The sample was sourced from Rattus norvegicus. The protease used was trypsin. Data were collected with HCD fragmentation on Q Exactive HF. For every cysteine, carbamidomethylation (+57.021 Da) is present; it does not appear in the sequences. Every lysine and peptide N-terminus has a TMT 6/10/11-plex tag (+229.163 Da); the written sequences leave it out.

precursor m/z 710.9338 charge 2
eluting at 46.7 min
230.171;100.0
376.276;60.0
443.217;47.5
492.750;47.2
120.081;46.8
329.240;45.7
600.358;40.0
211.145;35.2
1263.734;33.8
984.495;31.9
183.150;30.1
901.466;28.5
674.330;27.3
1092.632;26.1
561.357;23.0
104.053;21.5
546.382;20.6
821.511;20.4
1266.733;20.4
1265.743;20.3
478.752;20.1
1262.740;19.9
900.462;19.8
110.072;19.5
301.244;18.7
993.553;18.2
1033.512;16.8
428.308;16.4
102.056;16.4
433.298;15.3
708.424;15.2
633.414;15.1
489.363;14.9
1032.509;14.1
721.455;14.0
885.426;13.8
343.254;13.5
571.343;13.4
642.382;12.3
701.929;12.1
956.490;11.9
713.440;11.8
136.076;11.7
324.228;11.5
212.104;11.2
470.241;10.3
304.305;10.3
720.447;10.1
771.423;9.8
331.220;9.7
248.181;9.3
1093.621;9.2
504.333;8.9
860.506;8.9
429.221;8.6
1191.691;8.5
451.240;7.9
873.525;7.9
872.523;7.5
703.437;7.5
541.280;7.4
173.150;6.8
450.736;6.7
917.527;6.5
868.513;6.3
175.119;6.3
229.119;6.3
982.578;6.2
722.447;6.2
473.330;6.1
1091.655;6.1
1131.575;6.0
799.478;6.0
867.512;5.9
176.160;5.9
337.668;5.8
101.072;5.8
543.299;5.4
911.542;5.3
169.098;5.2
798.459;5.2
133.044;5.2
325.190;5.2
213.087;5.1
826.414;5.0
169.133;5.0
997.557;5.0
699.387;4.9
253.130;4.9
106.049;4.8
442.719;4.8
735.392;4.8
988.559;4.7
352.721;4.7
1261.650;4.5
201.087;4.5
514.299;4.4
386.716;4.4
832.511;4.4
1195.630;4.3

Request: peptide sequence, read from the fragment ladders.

Precursor m/z 710.9338, charge 2+, neutral mass 1419.853 Da.

Reading the y ions from the C-terminus, with water plus a proton (19.018) as the start:
y1 376.276: +357.258 = K(+229.16)
y2 433.298: +57.022 = G
y3 504.333: +71.035 = A
y4 561.357: +57.024 = G
y5 708.424: +147.067 = F
y6 821.511: +113.087 = L/I
y8 993.553: +172.042 = maybe D + G; order not shown
y9 1092.632: +99.079 = V
Gap between the last y ion and the whole peptide (MH+): 328.23 = V with the terminal +229.16

Stepping through the b ions from the N-terminus, beginning from a proton (1.007):
b1 329.240: +328.233 = V with the terminal +229.16
b2 428.308: +99.068 = V
b4 600.358: +172.050 = maybe D + G; order not shown
b5 713.440: +113.082 = L/I
b6 860.506: +147.066 = F
b7 917.527: +57.021 = G
b8 988.559: +71.032 = A
From the last b ion to the whole peptide (MH+, less water): 414.29 = maybe G + K(+229.16); order not shown

Result: VV(172.050 Da)LFGAGK, incomplete where a mass is shown. Leu and Ile weigh the same, so both are written L.

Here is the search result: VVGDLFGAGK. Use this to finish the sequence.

The gap of 172.050 is GD, calculated 172.048.
The whole peptide comes to 1419.849 Da, against 1419.853 measured.

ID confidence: very high
Assigned peaks: y1 376.28, y2 433.30, y3 504.33, y4 561.36, y5 708.42, y6 821.51, y8 993.55, y9 1092.63, b1 329.24, b2 428.31, b4 600.36, b5 713.44, b6 860.51, b7 917.53, b8 988.56, a1 301.24, a6 832.51, prec-H2O++ 701.93, imm. F 120.08, tag ion 230.17
Probably mixed in: NVQAEEMVEFSSGLK/3 at m/z 709.38, with y2 489.36, y3 546.38, b3 571.34, y4 633.41, b4 642.38, y5 720.45, b5 771.42, y6 867.51, b6 900.46